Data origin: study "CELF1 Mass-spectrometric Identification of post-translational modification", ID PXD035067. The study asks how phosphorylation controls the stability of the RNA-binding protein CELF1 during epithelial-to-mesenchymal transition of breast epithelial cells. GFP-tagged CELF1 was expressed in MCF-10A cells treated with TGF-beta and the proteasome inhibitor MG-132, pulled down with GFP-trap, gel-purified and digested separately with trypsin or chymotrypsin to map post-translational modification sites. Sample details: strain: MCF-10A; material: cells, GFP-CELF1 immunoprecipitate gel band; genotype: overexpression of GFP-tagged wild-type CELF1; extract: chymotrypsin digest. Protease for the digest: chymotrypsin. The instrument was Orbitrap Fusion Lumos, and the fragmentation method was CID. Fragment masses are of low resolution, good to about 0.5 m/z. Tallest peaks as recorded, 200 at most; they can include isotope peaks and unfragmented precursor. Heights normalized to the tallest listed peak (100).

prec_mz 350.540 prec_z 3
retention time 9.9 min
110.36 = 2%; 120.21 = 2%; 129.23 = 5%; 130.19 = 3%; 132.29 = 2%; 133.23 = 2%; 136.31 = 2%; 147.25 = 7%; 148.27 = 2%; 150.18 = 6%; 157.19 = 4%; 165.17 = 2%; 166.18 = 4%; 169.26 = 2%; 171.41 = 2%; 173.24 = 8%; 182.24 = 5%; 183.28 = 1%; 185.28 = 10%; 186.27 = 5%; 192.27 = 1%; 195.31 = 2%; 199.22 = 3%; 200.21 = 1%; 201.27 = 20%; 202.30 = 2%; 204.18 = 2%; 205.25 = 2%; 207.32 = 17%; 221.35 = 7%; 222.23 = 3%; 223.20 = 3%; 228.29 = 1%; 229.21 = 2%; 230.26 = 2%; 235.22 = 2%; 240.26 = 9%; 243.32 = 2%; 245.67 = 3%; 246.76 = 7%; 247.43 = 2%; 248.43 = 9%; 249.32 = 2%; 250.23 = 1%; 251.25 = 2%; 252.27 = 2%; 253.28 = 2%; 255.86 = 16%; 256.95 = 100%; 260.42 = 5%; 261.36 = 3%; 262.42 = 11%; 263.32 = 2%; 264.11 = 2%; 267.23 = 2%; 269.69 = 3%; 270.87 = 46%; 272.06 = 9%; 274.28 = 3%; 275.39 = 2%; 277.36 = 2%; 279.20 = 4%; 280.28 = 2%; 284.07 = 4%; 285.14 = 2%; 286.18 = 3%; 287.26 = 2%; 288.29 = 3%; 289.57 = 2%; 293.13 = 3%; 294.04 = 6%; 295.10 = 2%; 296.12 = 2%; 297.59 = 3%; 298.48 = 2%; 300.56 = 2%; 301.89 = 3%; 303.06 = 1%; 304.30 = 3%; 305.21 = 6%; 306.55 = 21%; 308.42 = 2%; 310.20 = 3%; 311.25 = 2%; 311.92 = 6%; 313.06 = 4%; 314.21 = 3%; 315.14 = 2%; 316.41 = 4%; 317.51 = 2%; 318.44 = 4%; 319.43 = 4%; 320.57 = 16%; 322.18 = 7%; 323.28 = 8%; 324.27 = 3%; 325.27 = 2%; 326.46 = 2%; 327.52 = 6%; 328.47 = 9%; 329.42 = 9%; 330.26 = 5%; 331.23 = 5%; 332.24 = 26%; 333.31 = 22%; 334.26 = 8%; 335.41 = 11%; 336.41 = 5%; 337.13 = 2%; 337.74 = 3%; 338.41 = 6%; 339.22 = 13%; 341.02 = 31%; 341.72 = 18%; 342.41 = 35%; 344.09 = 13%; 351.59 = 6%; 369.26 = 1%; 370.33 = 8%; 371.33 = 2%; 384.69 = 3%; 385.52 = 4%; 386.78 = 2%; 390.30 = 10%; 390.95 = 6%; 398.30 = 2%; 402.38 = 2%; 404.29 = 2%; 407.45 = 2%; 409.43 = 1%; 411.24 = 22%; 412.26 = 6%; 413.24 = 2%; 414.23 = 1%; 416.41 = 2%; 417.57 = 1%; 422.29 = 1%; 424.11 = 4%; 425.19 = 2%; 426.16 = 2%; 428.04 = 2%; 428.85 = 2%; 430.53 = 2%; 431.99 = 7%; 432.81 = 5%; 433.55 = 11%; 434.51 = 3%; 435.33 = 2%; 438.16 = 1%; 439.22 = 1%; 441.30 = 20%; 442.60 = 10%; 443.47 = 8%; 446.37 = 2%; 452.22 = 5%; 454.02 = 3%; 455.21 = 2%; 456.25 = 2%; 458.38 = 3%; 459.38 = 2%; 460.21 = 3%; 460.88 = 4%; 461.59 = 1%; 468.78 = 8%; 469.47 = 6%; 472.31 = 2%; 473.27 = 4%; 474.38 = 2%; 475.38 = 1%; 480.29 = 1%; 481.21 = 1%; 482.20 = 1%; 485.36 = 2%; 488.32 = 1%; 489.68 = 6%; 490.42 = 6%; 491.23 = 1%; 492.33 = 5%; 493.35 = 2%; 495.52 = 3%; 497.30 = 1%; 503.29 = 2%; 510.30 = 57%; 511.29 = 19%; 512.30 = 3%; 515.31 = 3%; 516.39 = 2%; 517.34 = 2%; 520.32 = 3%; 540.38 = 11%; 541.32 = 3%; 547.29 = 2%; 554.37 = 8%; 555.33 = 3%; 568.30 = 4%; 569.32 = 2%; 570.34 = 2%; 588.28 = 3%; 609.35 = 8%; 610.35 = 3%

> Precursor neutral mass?
1048.598 Da; that is (m/z − 1.00728) times 3.

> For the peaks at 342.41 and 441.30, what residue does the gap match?
Gap of 98.89 observed, consistent with residue mass 99.07 for valine (V).

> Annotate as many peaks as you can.
310.20 -> y2; 411.24 -> y3; 510.30 -> y4; 255.86 -> y4^2+; 609.35 -> y5; 342.41 -> b3; 441.30 -> b4; 540.38 -> b5; 270.87 -> b5^2+; 412.26 -> y3 isotope; 511.29 -> y4 isotope; 541.32 -> b5 isotope; 610.35 -> y5 isotope

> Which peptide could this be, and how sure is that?
- ANRVVVTKY (prob. 99%)

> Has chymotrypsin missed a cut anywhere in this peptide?
Count: 0.